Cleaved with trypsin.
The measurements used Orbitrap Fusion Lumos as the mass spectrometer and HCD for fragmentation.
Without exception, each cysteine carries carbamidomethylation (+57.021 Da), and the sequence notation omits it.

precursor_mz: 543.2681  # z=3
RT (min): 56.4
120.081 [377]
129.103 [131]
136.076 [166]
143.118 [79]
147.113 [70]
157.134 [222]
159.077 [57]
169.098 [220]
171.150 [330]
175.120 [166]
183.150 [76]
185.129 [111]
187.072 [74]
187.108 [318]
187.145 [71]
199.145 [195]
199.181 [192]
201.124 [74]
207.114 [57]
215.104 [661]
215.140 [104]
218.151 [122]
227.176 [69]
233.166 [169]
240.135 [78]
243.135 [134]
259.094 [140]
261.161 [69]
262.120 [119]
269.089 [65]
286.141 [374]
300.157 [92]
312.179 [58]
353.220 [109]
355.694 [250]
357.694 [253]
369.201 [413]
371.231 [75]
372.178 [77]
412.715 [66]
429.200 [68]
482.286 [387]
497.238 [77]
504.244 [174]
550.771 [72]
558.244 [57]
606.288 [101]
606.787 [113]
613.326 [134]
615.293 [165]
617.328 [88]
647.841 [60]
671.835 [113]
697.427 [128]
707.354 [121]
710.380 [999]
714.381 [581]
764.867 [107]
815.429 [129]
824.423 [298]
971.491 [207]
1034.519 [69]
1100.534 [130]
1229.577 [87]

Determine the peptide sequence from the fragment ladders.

The precursor's neutral mass is 1626.782 Da, given m/z 543.2681 and charge 3+.

y series, read from the C-terminus, starting from water plus a proton (19.018):
y1 175.120: +156.102 = R
y2 312.179: +137.059 = H
y3 369.201: +57.022 = G
y4 482.286: +113.085 = L/I
y5 613.326: +131.040 = M
y6 710.380: +97.054 = P
y7 824.423: +114.043 = N
y8 971.491: +147.068 = F
y9 1100.534: +129.043 = E
y10 1229.577: +129.043 = E
Subtracting the last y ion from MH+: 398.21 = a gap, not read here

From a start of one proton (1.007), the b ions read from the N-terminal end:
b2 215.104: +214.097 = a mass that would fit D + V
b3 286.141: +71.037 = A

Between the cleavages of b 286.141 and y 1229.577, by the precursor mass: 113.08 = L/I

The steps fix <gap 214.097>ALEEFNPMLGHR, where a mass stands for residues that they leave open. I and L are not distinguished.

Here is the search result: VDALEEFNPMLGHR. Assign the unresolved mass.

214.097 = VD (calculated 214.095)
Calculated mass 1626.782 Da; observed 1626.782 Da.

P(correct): 99%
Ions assigned: 175.120 is y1 +R, 312.179 is y2 +H, 369.201 is y3 +G, 482.286 is y4 +L, 613.326 is y5 +M, 710.380 is y6 +P, 355.694 is y6²⁺, 824.423 is y7 +N, 412.715 is y7²⁺, 971.491 is y8 +F, 1100.534 is y9 +E, 550.771 is y9²⁺, 1229.577 is y10 +E, 615.293 is y10²⁺, 671.835 is y11²⁺ +L, 707.354 is y12²⁺ +A, 764.867 is y13²⁺ +D, 215.104 is b2 +VD, 286.141 is b3 +A, 606.288 is y10-H2O²⁺, 187.108 is a2, 157.134 is int(AL-CO), 159.077 is int(DA-CO), 185.129 is int(AL), 187.072 is int(DA), 215.140 is int(LE-CO), 243.135 is int(LE), 259.094 is int(EE), 262.120 is int(FN), 300.157 is int(DAL), 372.178 is int(LEE), 429.200 is int(DALE), 120.081 is immonium F, 606.787 is y10-H2O²⁺ 13C
Probably mixed in: VVVTGLGALTPIGNDAK (3+), giving 147.113 is y1, 199.145 is b2, 218.151 is y2, 504.244 is y5, 617.328 is y6, 697.427 is b8, 714.381 is y7, 815.429 is y8